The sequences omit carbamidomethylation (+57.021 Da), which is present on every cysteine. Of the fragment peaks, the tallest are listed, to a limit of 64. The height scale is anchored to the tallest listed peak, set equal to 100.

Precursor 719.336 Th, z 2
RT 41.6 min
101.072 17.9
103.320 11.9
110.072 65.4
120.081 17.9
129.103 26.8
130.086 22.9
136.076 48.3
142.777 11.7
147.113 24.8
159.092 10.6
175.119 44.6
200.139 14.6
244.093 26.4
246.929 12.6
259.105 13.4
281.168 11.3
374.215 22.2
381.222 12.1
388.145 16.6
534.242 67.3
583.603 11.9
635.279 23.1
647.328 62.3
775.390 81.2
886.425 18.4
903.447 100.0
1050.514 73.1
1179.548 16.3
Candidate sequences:
1. GSNEFQQLCAQR [strong]
PTMs: only the fixed ones; Molecular formula: C58H92N20O21S; Monoisotopic mass: 1436.6467 Da; Bonds covered: 8 of 11; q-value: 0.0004; From protein: Fibrillin-3 (FBN3, Q75N90); Taxon: Homo sapiens; Precursor neutral mass: 1436.657 Da; Residues whose order the peaks leave open: G1-N3, A10-Q11
Fragment ions:
175.12 → y(1)
374.22 → y(3)
534.24 → y(4)
647.33 → y(5)
775.39 → y(6)
903.45 → y(7)
1050.51 → y(8)
1179.55 → y(9)
259.11 → b(3)
388.15 → b(4)
886.43 → y(7)-17
244.09 → internal-NE
101.07 → imm(Q)
120.08 → imm(F)

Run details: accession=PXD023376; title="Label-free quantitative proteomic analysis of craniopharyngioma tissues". Biological source: Homo sapiens. The sample: material: tumor tissue; clinical group: adamantinomatous craniopharyngioma. Proteolysis: trypsin. Fragment spectra were generated by HCD and measured on Q Exactive Plus.